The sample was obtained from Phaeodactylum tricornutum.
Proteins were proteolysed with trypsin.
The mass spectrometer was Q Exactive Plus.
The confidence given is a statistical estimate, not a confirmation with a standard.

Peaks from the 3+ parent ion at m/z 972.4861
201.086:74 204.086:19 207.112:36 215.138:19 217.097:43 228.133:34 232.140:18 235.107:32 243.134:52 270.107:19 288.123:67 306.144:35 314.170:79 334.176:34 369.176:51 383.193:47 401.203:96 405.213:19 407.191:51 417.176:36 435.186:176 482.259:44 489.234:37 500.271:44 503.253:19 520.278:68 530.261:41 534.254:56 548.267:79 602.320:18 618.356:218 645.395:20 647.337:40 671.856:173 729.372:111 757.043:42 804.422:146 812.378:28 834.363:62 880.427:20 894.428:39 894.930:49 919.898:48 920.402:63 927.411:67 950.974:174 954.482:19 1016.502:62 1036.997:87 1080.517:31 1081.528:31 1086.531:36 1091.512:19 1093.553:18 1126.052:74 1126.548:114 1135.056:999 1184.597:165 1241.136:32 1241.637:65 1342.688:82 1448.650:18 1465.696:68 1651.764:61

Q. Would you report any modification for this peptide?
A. No modifications to list.

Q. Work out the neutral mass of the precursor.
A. First m/z − 1.00728, then × 3: 2914.436 Da.

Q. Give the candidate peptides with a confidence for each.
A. {"FSAEIVPVGDISQDDGIRPDADSATLAR": 0.99}

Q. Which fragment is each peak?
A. int(AE) at 201.086 | a2 at 207.112 | int(TL) at 215.138 | b2-H2O at 217.097 | b2 at 235.107 | int(EI) at 243.134 | b3 at 306.144 | int(AEI) at 314.170 | int(PVGD) at 369.176 | int(SAEI) at 401.203 | a4 at 407.191 | b4-H2O at 417.176 | b4 at 435.186 | int(PVGDI) at 482.259 | a5 at 520.278 | b5-H2O at 530.261 | b5 at 548.267 | y6 at 618.356 | b6 at 647.337 | y13 2+ at 671.856 | y14 2+ at 729.372 | y8 at 804.422 | y17 2+ at 894.428 | y17 2+ iso1 at 894.930 | y18 2+ at 950.974 | y10 at 1016.502 | y20 2+ at 1036.997 | y21 2+ at 1086.531 | y22-H2O 2+ at 1126.052 | y22-NH3 2+ at 1126.548 | y22 2+ at 1135.056 | y23 2+ at 1184.597 | y24 2+ at 1241.136 | y24 2+ iso1 at 1241.637

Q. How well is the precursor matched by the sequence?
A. The calculated m/z comes out at 972.4842, for an error of +1.9 ppm.

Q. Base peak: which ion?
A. The ion y22 2+ accounts for m/z 1135.056: the last 22 residues (PVGDISQDDGIRPDADSATLAR), charge 2+.

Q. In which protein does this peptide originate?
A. acetyl-CoA C-acyltransferase (PTTT1_LOCUS12041, A0A8J9SZ33), residues 192 to 219.